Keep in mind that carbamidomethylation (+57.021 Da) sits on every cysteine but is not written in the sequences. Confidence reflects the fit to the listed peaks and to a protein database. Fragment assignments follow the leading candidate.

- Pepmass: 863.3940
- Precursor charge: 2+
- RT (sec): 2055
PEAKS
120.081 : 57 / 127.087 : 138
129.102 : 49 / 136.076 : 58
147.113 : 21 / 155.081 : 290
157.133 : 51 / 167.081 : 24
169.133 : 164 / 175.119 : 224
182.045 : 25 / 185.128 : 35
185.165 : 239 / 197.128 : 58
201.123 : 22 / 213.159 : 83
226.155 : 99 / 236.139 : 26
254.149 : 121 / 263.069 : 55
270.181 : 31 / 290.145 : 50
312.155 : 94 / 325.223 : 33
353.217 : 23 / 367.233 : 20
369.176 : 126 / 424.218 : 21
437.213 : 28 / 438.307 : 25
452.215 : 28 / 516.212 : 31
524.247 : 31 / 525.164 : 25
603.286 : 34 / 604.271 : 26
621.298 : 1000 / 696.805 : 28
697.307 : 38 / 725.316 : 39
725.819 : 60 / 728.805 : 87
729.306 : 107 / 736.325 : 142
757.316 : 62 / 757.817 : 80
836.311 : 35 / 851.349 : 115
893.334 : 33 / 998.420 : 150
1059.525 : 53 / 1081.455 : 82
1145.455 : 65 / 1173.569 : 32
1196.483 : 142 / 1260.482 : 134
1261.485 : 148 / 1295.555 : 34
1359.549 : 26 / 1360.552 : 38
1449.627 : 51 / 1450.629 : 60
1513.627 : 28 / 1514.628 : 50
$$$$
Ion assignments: y1 +R at 175.119; y2 +D at 290.145; y3 +F at 437.213; y4 +S at 524.247; y5 +P at 621.298; y6 +D at 736.325; y7 +D at 851.349; y8 +F at 998.420; y9 +M(ox) at 1145.455; y10 +D at 1260.482; y11 +V at 1359.549; y12^2+ +P at 728.805; y13 +G at 1513.627; y13^2+ at 757.316; b2 +LV at 213.159; b3 +G at 270.181; b4 +P at 367.233; y5-18 at 603.286; y5-17 at 604.271; y9-64 at 1081.455; y10-64 at 1196.483; y11-64 at 1295.555; y12-64^2+ at 696.805; y13-64 at 1449.627; y13-64^2+ at 725.316; a2 at 185.165; internal-GP-28 at 127.087; internal-GP at 155.081; internal-PV-28 at 169.133; internal-PV at 197.128; internal-VGP at 254.149; internal-DM(ox) at 263.069; internal-PVD at 312.155; internal-VGPV at 353.217; internal-GPVD at 369.176; internal-DM(ox)FD at 525.164; imm(F) at 120.081; y12-64^2+ 13C at 697.307; y13-64^2+ 13C at 725.819; y12^2+ 13C at 729.306; y13^2+ 13C at 757.817; y10 13C at 1261.485; y11 13C at 1360.552; y13-64 13C at 1450.629; y13 13C at 1514.628
Plausible peptides:
1. LVGPVDM(ox)FDDPSFDR [very strong]
Theoretical neutral mass: 1724.7716 Da | Matched intensity: 87% | Source protein: Fructose-1,6-bisphosphate aldolase/phosphatase (fbp, A0A7J4MVX9) | Protein positions: 303-317 | Taxon: Methanothermobacter thermautotrophicus | Residues whose order the peaks leave open: L1-V2

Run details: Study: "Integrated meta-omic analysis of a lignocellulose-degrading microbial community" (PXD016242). Experimental condition: organism: SEM1b microbial consortium (Ruminiclostridium thermocellum, Coprothermobacter proteolyticus, Methanothermobacter thermautotrophicus and others); material: cells from culture; medium: spruce cellulose medium; time: 13 h. Enzyme: trypsin. The spectra come from Q Exactive, and fragmentation was by HCD.